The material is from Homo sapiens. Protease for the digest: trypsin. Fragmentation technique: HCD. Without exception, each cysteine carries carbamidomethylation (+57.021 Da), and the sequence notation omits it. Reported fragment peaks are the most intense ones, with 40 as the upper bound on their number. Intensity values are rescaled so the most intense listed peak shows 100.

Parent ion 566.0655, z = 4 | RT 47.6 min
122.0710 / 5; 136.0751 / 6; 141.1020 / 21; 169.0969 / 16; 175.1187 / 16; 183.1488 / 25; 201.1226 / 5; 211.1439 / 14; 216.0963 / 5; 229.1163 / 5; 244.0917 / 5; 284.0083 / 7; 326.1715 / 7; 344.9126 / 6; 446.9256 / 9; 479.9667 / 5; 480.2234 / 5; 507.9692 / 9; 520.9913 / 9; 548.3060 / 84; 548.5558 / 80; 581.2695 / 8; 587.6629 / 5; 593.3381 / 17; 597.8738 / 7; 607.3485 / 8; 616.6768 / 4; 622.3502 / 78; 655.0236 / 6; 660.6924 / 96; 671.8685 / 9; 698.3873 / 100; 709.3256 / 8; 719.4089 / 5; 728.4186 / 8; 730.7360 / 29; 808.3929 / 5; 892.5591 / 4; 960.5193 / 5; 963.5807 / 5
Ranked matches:
- APLDSPSRQDITFYLIIRR 90%
Modifications: none
Chemical formula: C102H165N29O29
Precursor error: +0.0 ppm
Share of listed intensity explained: 84%
Protein: Acetylcholine receptor subunit delta (CHRND, Q07001)
Species: Homo sapiens
Precursor neutral mass: 2260.233 Da
Marked peaks:
136.0751: Imm-Y
141.1020: a2
169.0969: b2
175.1187: y1
183.1488: int PL-CO
201.1226: int LD-CO
211.1439: int PL
216.0963: int QD-CO
229.1163: int LD
244.0917: int QD
326.1715: int PLD
548.3060: y18++++
548.5558: y18++++ iso1
593.3381: y14+++
597.8738: y9++
622.3502: y15+++
660.6924: y16+++
698.3873: y17+++
719.4089: y11++
730.7360: y18+++
963.5807: y7-NH3